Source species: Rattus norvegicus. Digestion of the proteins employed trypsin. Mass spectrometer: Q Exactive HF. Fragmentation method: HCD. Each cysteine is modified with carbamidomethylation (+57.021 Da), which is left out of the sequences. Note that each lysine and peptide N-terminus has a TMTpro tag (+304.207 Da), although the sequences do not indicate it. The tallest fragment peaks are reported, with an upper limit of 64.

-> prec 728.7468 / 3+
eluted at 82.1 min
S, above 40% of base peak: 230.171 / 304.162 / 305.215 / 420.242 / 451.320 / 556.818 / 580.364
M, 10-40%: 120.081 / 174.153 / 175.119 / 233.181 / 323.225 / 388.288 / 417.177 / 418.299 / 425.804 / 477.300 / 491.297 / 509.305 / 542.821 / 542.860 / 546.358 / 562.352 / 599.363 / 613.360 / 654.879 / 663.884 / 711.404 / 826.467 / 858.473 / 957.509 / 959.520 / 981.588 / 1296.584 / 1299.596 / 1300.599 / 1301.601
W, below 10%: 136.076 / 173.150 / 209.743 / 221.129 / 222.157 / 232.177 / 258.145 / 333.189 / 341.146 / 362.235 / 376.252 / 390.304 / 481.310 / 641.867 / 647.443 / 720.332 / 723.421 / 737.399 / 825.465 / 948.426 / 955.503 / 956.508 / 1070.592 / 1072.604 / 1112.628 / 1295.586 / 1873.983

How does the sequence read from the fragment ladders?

The 3+ precursor at m/z 728.7468 corresponds to a neutral mass of 2183.219 Da.

The y-ion series, read from the C-terminus, with a start of 19.018 (water plus a proton):
y1 451.320: +432.302 = K(+304.21)
y2 580.364: +129.044 = E
y3 711.404: +131.040 = M
y4 858.473: +147.069 = F
y5 959.520: +101.047 = T
y6 1072.604: +113.084 = L/I
Taking the last y ion from MH+ leaves 1111.62 = a gap, not read here

The b ladder begins at 1.007 (a proton) and is read from the N-terminus:
b1 420.242: +419.235 = D with the terminal +304.21
b3 981.588: +561.346 = a gap consistent with E + K(+304.21)
b4 1112.628: +131.040 = M

These steps get as far as D[561.346]MLTFMEK, leaving the gaps open. L = Leu or Ile.

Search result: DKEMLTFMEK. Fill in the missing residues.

K[+304.2071]E accounts for the 561.346 gap (calc. 561.345).
The peptide's calculated mass is 2183.215 Da.

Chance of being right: 0.99
Fragment matches: y1 = 451.320; y2 = 580.364; y3 = 711.404; y4 = 858.473; y5 = 959.520; y6 = 1072.604; b1 = 420.242; b3 = 981.588; b3++ = 491.297; b4 = 1112.628; b4++ = 556.818; b5++ = 613.360; b6++ = 663.884; y2-H2O = 562.352; b6-H2O++ = 654.879; imm. F = 120.081; whole tag = 305.215